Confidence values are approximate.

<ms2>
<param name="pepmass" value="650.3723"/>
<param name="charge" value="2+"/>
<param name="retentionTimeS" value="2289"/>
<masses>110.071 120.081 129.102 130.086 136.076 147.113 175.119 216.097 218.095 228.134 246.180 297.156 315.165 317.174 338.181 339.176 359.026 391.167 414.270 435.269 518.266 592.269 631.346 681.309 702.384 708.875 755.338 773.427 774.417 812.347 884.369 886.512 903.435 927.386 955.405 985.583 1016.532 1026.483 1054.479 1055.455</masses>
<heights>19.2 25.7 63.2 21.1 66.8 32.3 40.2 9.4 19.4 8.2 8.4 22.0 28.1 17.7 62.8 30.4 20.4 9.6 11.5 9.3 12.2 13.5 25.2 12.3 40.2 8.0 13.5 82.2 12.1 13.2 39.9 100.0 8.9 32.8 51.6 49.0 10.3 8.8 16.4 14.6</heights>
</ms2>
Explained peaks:
| m/z | ion |
|---|---|
| 175.119 | y1 +R |
| 518.266 | y5 |
| 631.346 | y6 +L |
| 702.384 | y7 +A |
| 773.427 | y8 +A |
| 886.512 | y9 +L |
| 985.583 | y10 +V |
| 315.165 | b3 +VSQ |
| 297.156 | b3-H2O |
| 216.097 | int AGS |
Suggested sequence: VSQVLAALQAGSR
How sure: high, 99%
Lower-ranked matches: none
Mods: none
Matched intensity: 37%
Source protein: Talin-1 isoform X5 (LOC551272, A0A7M7MTG3)
Protein's organism: Apis mellifera

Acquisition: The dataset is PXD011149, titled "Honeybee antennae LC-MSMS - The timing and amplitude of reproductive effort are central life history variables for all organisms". Biological source: Apis mellifera. The study asks why honey bees selected for royal jelly production raise far more queens, focusing on sensory differences in nurse bees. Antennal proteomes of nurse bees from unselected Italian bees and royal jelly bees (3 colonies each) were compared by label-free quantification. Cleavage enzyme: trypsin. The instrument in this experiment was Q Exactive.